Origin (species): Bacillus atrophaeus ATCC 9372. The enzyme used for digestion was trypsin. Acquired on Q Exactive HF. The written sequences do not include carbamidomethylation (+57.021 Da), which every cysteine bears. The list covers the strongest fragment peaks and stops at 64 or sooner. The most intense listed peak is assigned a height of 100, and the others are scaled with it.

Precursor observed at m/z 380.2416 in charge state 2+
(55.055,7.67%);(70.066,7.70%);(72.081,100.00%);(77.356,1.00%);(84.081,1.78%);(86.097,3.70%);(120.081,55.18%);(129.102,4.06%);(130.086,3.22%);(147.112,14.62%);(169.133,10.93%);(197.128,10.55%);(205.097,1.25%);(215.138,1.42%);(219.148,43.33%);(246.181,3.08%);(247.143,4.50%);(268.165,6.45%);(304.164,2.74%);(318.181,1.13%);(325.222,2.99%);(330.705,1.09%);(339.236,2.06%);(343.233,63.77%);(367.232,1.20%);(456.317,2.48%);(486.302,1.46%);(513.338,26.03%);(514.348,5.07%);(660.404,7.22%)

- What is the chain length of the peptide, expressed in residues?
  It has 7 residues.

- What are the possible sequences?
  VFGLPVK - near certain, 99%

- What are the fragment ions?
  - 72.081: Imm-V
- 343.233: y3
- 120.081: Imm-F
- 219.148: a2
- 513.338: y5
- 147.112: y1
- 169.133: int(PV-CO)
- 197.128: int(PV)
- 70.066: Imm-P
- 660.404: y6
- 268.165: int(GLP)
- 247.143: b2
- 129.102: y1-H2O
- 86.097: Imm-L/I
- 130.086: y1-NH3
- 246.181: y2
- 325.222: y3-H2O
- 304.164: b3
- 456.317: y4
- 84.081: Imm-K-NH3
- 205.097: int(FG)
- 367.232: int(GLPV)
- 318.181: int(FGL)
- 330.705: y6²⁺

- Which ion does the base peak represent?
  m/z 72.081 is labelled Imm-V, which refers to the immonium ion of valine.

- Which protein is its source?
  Leucine--tRNA ligase (leuS, A0ABM5M0D6), residues 351 to 357.

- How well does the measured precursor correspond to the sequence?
  We calculate m/z 380.2418, so the error is -0.5 ppm.